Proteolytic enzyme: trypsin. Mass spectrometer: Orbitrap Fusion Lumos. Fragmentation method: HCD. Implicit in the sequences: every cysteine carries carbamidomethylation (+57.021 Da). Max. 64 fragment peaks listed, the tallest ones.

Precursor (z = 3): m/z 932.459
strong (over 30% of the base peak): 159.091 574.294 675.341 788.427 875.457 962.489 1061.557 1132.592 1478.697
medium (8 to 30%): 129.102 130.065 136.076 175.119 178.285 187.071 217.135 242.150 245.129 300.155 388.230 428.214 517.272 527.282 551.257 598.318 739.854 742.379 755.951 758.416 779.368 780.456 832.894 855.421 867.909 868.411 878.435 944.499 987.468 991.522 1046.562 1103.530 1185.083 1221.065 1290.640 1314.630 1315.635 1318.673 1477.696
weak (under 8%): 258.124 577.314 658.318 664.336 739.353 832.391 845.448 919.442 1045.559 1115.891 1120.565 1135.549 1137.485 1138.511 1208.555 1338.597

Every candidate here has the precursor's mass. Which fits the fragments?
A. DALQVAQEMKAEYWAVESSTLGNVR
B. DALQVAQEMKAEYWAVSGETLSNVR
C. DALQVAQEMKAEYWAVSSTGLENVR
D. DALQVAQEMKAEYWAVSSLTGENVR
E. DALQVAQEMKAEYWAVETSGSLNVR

Answer D: DALQVAQEMKAEYWAVSSLTGENVR.

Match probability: 0.99
Peaks accounted for: 136.076: Y immonium, 159.091: W immonium, 175.119: y1, 187.071: b2, 242.150: internal LQ, 258.124: internal WA, 300.155: b3, 388.230: y3, 428.214: b4, 517.272: y4, 527.282: b5, 574.294: y5, 598.318: b6, 658.318: y6-NH3, 675.341: y6, 739.353: b13++, 739.854: b13++ isotope, 788.427: y7, 832.391: b14++, 832.894: y15-NH3++, 855.421: b8, 867.909: b15++, 868.411: b15++ isotope, 875.457: y8, 962.489: y9, 1061.557: y10, 1132.592: y11, 1314.630: b12, 1315.635: b12 isotope, 1318.673: y12, 1477.696: b13, 1478.697: b13 isotope